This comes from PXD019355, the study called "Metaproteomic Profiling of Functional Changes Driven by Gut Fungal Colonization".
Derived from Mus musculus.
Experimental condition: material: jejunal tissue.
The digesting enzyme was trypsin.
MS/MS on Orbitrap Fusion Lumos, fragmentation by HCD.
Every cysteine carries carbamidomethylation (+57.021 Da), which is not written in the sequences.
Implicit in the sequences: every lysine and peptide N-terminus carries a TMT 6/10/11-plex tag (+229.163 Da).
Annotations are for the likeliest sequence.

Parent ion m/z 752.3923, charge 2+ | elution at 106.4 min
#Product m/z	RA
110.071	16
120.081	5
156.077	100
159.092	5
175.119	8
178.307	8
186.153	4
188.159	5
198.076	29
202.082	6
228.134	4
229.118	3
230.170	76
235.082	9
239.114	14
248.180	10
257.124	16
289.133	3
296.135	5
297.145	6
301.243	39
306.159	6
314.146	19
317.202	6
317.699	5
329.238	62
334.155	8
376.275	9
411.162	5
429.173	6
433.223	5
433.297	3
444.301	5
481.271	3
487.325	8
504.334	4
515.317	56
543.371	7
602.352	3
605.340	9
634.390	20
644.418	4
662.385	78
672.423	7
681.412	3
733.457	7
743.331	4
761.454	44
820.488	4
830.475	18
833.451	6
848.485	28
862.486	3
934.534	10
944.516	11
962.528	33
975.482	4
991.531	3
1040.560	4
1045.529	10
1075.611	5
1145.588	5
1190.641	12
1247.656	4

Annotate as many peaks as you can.
mz,ion
156.077,y1
257.124,y2
314.146,y3
429.173,y4
743.331,y7
329.238,b1
515.317,b2
662.385,b3
761.454,b4
848.485,b5
962.528,b6
1075.611,b7
1190.641,b8
1247.656,b9
239.114,y2-H2O
296.135,y3-H2O
411.162,y4-H2O
830.475,b5-H2O
944.516,b6-H2O
301.243,a1
487.325,a2
634.390,a3
733.457,a4
820.488,a5
934.534,a6
202.082,int(SN)
228.134,int(NI)
229.118,int(ID)
306.159,int(WF-CO)
334.155,int(WF)
433.223,int(WFV)
110.071,Imm-H
120.081,Imm-F
159.092,Imm-W
230.170,cleaved tag

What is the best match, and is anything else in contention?
VWFVSNIDGTH
Assignment confidence: high, 99%
Other candidates: none

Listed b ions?
b1, b2, b3, b4, b5, b6, b7, b8 and b9.